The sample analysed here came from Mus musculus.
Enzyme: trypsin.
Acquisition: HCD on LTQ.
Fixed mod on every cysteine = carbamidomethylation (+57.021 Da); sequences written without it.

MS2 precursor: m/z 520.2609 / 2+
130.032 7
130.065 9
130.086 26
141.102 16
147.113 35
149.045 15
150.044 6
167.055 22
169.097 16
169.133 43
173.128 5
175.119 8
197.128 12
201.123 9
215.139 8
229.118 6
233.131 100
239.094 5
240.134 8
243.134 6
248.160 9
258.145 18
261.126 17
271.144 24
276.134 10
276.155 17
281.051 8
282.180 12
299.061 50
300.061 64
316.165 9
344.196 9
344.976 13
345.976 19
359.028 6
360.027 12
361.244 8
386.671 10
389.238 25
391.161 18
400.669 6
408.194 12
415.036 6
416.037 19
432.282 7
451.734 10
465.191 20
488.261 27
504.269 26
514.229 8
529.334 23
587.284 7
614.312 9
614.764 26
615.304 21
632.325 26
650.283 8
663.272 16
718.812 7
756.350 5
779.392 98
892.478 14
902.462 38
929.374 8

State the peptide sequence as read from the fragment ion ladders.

The precursor ion (m/z 520.2609, charge 2+) has a neutral mass of 1038.507 Da.

The y ions, taken from the C-terminus, build up from water plus a proton (19.018):
y1 147.113: +128.095 = K
y2 276.155: +129.042 = E
y3 389.238: +113.083 = L/I
y4 504.269: +115.031 = D
y5 632.325: +128.056 = Q
y6 779.392: +147.067 = F
y7 892.478: +113.086 = L/I
From the last y ion to the whole peptide (MH+): 147.04 = M(+15.99)

The b-ion series, read from the N-terminus, with a start of 1.007 (one proton):
b2 261.126: +260.119 = a gap consistent with L/I + M(+15.99), or P + Y
b3 408.194: +147.068 = F

The spectrum is assigned to M[+15.9949]LFQDLEK, calculated mass 1038.506 Da. Telling L from I takes more than these masses.

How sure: almost certain, 99%
Labelled peaks: 233.131 a2, 779.392 y6, 147.113 y1, 488.261 parent-CH4SO(2+), 504.269 y4, 130.086 y1-NH3, 632.325 y5, 389.238 y3, 615.304 y5-NH3, 258.145 y2-H2O, 391.161 int FQD, 276.155 y2, 261.126 b2, 892.478 y7, 197.128 b2-CH4SO, 408.194 b3, 344.196 b3-CH4SO, 614.312 y5-H2O, 587.284 b5-CH4SO